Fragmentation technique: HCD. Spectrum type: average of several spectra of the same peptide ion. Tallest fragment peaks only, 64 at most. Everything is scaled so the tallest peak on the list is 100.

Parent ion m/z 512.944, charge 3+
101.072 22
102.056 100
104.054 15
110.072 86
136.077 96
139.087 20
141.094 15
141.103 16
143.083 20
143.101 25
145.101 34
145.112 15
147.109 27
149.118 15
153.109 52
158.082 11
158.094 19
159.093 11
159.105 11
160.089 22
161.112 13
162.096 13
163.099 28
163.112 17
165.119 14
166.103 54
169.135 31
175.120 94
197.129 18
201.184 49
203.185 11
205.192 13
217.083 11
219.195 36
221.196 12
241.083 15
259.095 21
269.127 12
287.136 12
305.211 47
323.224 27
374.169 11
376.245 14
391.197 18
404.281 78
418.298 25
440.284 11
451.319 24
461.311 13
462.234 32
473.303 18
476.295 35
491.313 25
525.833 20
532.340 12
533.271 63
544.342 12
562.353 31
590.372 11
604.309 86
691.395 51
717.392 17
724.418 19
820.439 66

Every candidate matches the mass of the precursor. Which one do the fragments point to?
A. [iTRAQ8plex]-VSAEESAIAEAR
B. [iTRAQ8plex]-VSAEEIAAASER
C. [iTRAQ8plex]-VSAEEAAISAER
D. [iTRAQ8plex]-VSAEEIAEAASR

Candidate B.

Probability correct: 99%
Fragment annotation: y1 (175.120), y3 (391.197), y4 (462.234), y5 (533.271), y6 (604.309), y7 (717.392), b1 (404.281), b2 (491.313), b3 (562.353), b4 (691.395), b5 (820.439), y1-NH3 (158.094), y2-NH3 (287.136), y3-NH3 (374.169), b2-H2O (473.303), b3-H2O (544.342), imm. E (102.056), cleaved tag (305.211)